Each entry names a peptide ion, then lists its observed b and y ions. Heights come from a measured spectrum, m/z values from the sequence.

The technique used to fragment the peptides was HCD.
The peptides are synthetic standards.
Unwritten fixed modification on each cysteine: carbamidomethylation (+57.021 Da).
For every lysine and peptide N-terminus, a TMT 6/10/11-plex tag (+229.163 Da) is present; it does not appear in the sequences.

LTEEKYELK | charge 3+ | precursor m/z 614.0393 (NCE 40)
[343.254, 559] [b1] | [376.276, 999] [y1] | [444.302, 210] [b2] | [489.360, 509] [y2] | [530.326, 170] [b5 2+] | [569.865, 240] [y5 2+] | [573.345, 300] [b3] | [611.858, 150] [b6 2+] | [618.402, 380] [y3] | [634.387, 260] [y6 2+] |
[676.379, 500] [b7 2+] | [698.908, 130] [y7 2+] | [702.387, 300] [b4] | [732.921, 140] [b8 2+] | [749.432, 470] [y8 2+] | [781.466, 480] [y4] | [1351.751, 50] [b7]

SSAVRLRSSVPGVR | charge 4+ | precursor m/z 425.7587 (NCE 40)
[175.119, 609] [y1] | [214.634, 250] [y4 2+] | [274.187, 50] [y2] | [317.202, 80] [b1] | [331.209, 390] [y3] | [333.880, 90] [b7 3+] | [362.891, 50] [b8 3+] | [365.724, 100] [b5 2+] | [376.232, 50] [y10 3+] | [391.902, 80] [b9 3+] |
[404.234, 220] [b2] | [409.254, 30] [y11 3+] | [422.266, 30] [b6 2+] | [424.924, 40] [b10 3+] | [428.262, 999] [y4] | [457.275, 110] [b11 3+] | [461.944, 20] [y13 3+] | [475.271, 320] [b3] | [476.282, 240] [b12 3+] | [485.793, 70] [y9 2+] |
[500.317, 80] [b7 2+] | [509.305, 50] [b13 3+] | [527.330, 60] [y5] | [543.833, 40] [b8 2+] | [574.340, 70] [b4] | [587.349, 30] [b9 2+] | [613.378, 20] [y11 2+] | [614.362, 240] [y6] | [636.883, 20] [b10 2+] | [685.409, 30] [b11 2+] |
[692.413, 10] [y13 2+] | [701.394, 60] [y7] | [713.920, 40] [b12 2+]

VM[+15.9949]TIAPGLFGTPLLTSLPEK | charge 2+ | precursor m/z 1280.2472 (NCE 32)
[329.239, 123] [b1] | [376.276, 191] [y1] | [476.274, 56] [b2] | [505.318, 11] [y2] | [577.322, 123] [b3] | [602.371, 999] [y3] | [690.406, 326] [b4] | [715.455, 123] [y4] | [761.443, 629] [b5] | [802.487, 135] [y5] |
[900.029, 56] [y15 2+] | [903.535, 146] [y6] | [915.517, 34] [b7] | [935.548, 22] [y16 2+] | [1016.619, 56] [y7] | [1028.601, 79] [b8] | [1175.670, 56] [b9] | [1226.756, 225] [y9] | [1232.691, 22] [b10] | [1327.803, 22] [y10] |
[1333.739, 101] [b11] | [1384.825, 67] [y11] | [1531.893, 34] [y12] | [1543.876, 11] [b13] | [1799.052, 67] [y15] | [1870.089, 22] [y16]